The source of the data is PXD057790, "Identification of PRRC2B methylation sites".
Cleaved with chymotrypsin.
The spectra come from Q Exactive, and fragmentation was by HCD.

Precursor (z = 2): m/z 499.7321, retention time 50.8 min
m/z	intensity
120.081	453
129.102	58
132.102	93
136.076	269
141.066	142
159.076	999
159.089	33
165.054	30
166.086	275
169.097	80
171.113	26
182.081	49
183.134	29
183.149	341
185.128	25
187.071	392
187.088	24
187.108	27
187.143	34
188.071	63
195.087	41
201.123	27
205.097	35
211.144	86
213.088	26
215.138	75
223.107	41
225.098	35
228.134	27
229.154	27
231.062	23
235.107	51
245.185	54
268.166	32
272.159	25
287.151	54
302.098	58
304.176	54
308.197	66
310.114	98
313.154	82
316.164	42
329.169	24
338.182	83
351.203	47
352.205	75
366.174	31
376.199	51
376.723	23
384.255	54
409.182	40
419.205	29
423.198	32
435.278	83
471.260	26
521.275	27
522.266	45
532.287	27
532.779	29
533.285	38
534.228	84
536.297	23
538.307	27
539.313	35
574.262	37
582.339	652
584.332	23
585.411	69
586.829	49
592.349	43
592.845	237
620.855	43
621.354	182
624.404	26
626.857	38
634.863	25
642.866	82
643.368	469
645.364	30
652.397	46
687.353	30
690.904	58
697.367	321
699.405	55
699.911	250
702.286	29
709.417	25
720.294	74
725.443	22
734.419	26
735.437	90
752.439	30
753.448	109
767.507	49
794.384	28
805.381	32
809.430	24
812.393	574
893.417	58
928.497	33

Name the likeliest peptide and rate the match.
DADDFRIF
How sure: firm, 99%

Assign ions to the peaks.
m/z 120.08: imm(F)
m/z 159.08: a2
m/z 166.09: y1
m/z 187.07: b2
m/z 231.06: int(DD)
m/z 302.10: b3
m/z 304.18: int(FR)
m/z 419.21: int(DFR)
m/z 532.29: int(DFRI)
m/z 534.23: int(DDFR)
m/z 582.34: y4
m/z 697.37: y5
m/z 702.29: b6-18
m/z 720.29: b6
m/z 794.38: y6-18
m/z 812.39: y6

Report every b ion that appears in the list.
b2, b3 and b6.

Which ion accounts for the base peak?
Peak at m/z 159.076, assigned a2: the first 2 residues (DA), charge 1+, minus CO.

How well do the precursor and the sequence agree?
-0.9 ppm, based on a calculated m/z of 499.7325.

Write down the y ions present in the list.
y1, y4, y5 and y6.